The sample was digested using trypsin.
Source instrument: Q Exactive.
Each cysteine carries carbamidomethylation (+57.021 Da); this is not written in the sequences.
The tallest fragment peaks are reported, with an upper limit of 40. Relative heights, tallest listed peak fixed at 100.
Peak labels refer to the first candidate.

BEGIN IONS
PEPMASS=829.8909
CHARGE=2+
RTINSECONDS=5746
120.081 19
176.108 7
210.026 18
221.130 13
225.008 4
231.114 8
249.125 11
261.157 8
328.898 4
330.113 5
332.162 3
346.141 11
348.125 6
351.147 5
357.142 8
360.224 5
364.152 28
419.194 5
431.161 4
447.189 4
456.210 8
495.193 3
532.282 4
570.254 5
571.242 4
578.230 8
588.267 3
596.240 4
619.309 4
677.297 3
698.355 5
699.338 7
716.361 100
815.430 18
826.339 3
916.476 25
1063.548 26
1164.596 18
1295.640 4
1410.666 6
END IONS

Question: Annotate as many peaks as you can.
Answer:
120.081: imm. F
221.130: a2
231.114: b2-H2O
249.125: b2
261.157: y2
330.113: TDM-H2O internal
346.141: b3-H2O
348.125: TDM internal
357.142: PSGD internal
360.224: y3
364.152: b3
456.210: PSGDV internal
495.193: b4
570.254: PSGDVN internal
578.230: b5-H2O
596.240: b5
619.309: y6
698.355: y7-H2O
699.338: y7-NH3
716.361: y7
815.430: y8
916.476: y9
1063.548: y10
1164.596: y11
1295.640: y12
1410.666: y13

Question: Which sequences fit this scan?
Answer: FTDMTFTVPSGDVNK
Confidence in the match: near certain, 99%
Other candidates: none in contention

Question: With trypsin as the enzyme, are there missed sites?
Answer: No, none.